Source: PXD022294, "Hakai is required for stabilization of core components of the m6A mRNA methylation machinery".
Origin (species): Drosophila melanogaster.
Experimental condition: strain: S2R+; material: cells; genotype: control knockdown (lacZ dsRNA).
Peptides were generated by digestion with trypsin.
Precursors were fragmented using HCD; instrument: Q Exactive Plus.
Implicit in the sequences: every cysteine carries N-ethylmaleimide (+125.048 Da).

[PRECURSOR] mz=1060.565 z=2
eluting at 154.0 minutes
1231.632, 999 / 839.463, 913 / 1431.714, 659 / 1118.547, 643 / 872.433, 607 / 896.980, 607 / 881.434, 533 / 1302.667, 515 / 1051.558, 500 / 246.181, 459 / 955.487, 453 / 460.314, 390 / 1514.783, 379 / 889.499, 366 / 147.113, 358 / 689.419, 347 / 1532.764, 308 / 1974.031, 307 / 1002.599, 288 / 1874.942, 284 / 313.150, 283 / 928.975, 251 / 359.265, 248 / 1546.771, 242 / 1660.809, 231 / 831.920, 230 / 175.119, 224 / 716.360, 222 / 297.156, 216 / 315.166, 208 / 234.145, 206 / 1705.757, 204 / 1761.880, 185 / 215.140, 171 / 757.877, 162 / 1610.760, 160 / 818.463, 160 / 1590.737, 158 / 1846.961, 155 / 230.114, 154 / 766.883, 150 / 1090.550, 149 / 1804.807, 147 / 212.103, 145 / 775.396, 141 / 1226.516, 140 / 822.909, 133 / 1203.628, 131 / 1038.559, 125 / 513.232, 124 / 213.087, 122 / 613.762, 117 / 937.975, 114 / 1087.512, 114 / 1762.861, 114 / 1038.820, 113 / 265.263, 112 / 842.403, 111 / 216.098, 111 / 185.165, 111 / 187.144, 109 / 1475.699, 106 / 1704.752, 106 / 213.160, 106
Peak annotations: 147.11 is y1 | 185.17 is a2 | 187.14 is internal TL-CO | 212.10 is internal TQ-H2O | 213.16 is b2 | 215.14 is internal TL | 230.11 is internal TQ | 246.18 is y2 | 359.27 is y3 | 460.31 is y4 | 689.42 is y6 | 716.36 is b12(2+) | 757.88 is b13-H2O(2+) | 766.88 is b13(2+) | 818.46 is y7 | 839.46 is y14(2+) | 842.40 is b7 | 872.43 is b15-H2O(2+) | 881.43 is b15(2+) | 889.50 is y8 | 896.98 is y15(2+) | 928.98 is b16-H2O(2+) | 937.98 is b16(2+) | 955.49 is b8 | 1051.56 is prec-H2O(2+) | 1090.55 is a9 | 1118.55 is b9 | 1231.63 is b10 | 1302.67 is b11 | 1431.71 is b12 | 1532.76 is b13 | 1660.81 is b14 | 1761.88 is b15 | 1846.96 is a16 | 1874.94 is b16 | 1974.03 is b17
Call: VLDDNRELYIAETQTLVK
Confidence: 99%
Modified residues: none
Formula: C93H154N24O32
Intensity explained: 72%
Cleavages seen: 14 of 17
Protein's organism: Drosophila melanogaster
Observed mass: 2119.115 Da